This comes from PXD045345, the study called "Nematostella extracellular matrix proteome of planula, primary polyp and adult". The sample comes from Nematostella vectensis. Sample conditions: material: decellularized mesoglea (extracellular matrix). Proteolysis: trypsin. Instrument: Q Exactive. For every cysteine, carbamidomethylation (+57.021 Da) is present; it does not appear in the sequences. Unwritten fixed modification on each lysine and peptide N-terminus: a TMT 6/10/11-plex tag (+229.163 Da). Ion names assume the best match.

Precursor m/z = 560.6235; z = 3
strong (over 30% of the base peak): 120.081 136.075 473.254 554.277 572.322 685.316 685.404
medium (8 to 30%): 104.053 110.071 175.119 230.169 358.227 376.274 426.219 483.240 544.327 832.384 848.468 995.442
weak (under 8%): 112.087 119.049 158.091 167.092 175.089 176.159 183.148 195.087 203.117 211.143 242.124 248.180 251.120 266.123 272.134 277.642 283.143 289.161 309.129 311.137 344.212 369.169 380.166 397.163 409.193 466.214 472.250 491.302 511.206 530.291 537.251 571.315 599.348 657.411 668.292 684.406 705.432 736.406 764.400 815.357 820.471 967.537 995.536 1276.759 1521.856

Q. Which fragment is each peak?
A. 175.12 [y1], 289.16 [y2], 426.22 [y3], 483.24 [y4], 242.12 [y4 2+], 554.28 [y5], 277.64 [y5 2+], 685.32 [y6], 832.38 [y7], 995.44 [y8], 358.23 [b1], 473.25 [b2], 572.32 [b3], 685.40 [b4], 848.47 [b5], 995.54 [b6], 158.09 [y1-NH3], 272.13 [y2-NH3], 409.19 [y3-NH3], 466.21 [y4-NH3], 537.25 [y5-NH3], 668.29 [y6-NH3], 815.36 [y7-NH3], 544.33 [a3], 657.41 [a4], 820.47 [a5], 967.54 [a6], 167.09 [internal GH-CO], 195.09 [internal GH], 266.12 [internal AGH], 283.14 [internal YF-CO], 309.13 [internal GHN], 311.14 [internal YF], 380.17 [internal AGHN], 397.16 [internal MAGH], 104.05 [imm M], 110.07 [imm H], 112.09 [imm R-NH3], 120.08 [imm F], 136.08 [imm Y], 230.17 [intact tag]

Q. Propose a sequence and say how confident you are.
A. {"QDVIYFMAGHNR": 0.99}